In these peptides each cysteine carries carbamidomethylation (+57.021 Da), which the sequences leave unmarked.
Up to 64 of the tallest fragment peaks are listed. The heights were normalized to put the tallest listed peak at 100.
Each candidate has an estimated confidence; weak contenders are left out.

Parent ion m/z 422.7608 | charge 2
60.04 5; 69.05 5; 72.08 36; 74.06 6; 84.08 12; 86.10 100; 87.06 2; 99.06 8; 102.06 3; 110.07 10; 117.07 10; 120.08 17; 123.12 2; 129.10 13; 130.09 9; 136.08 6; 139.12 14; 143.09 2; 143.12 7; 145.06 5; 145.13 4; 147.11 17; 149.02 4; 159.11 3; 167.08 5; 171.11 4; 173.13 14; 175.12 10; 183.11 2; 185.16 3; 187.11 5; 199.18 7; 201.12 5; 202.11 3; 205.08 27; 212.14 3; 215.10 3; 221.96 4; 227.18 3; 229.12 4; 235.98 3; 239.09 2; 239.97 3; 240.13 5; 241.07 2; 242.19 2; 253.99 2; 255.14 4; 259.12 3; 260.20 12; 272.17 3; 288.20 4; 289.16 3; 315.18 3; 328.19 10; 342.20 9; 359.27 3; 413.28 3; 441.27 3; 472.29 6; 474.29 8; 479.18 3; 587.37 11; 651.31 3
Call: GSLLDVIK
Match confidence: secure
Not ruled out: none close
Calculated monoisotopic mass: 843.5066 Da
Error: +0.6 ppm
Share of listed intensity explained: 61%
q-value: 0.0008
Source protein: non-specific serine/threonine protein kinase (G4LW63)
Protein's organism: Schistosoma mansoni
Annotated peaks:
ion	m/z
imm S	60.04
imm V	72.08
imm K-NH3	84.08
imm L/I	86.10
a2	117.07
y1-H2O	129.10
y1-NH3	130.09
b2	145.06
y1	147.11
internal-SL-CO	173.13
internal-SL-H2O	183.11
internal-DV-CO	187.11
internal-LL-CO	199.18
internal-SL	201.12
internal-DV	215.10
internal-LL	227.18
internal-LD	229.12
b3-H2O	240.13
y2-H2O	242.19
y2	260.20
internal-LDV	328.19
internal-LLD	342.20
y3	359.27
internal-LLDV	441.27
y4	474.29
y5	587.37

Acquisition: This one is from Schistosoma mansoni. Sample details: material: male posterior third (back end); time: adult, 45 days after mouse infection; sex: male. Protease for the digest: trypsin.